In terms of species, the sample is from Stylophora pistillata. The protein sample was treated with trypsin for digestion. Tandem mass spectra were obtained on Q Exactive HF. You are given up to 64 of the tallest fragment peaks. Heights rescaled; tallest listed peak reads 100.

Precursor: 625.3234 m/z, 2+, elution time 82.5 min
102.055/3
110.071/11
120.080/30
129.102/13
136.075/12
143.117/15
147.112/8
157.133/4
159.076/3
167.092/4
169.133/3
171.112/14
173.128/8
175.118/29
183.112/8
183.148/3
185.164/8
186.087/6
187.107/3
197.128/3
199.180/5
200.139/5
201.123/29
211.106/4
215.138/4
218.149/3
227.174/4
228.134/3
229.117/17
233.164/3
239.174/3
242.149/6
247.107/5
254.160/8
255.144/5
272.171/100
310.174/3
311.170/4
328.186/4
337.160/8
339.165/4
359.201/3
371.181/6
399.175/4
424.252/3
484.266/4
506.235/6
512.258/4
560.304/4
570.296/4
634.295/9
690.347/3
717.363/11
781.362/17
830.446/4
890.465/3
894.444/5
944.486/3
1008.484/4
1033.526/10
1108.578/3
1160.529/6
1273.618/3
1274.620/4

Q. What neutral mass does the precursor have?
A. Mass (neutral) 1248.632 Da, computed as (m/z − 1.00728) × 2.

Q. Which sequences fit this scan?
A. GLANLFQM(ox)SPR
Probability: 99%
Close rivals: none in contention

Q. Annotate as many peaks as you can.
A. Imm-F = 120.080, a2 = 143.117, b2 = 171.112, y1 = 175.118, internal-AN = 186.087, internal-NL-CO = 200.139, internal-NL = 228.134, b3 = 242.149, y2-H2O = 254.160, y2-NH3 = 255.144, y2 = 272.171, b4-NH3 = 339.165, y3 = 359.201, y4 = 506.235, y5-CH4SO = 570.296, y5 = 634.295, y6-CH4SO = 717.363, y6 = 781.362, y7-CH4SO = 830.446, y7 = 894.444, y8-CH4SO = 944.486, y8 = 1008.484

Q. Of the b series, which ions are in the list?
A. b2 and b3.

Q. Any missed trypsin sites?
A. No missed sites.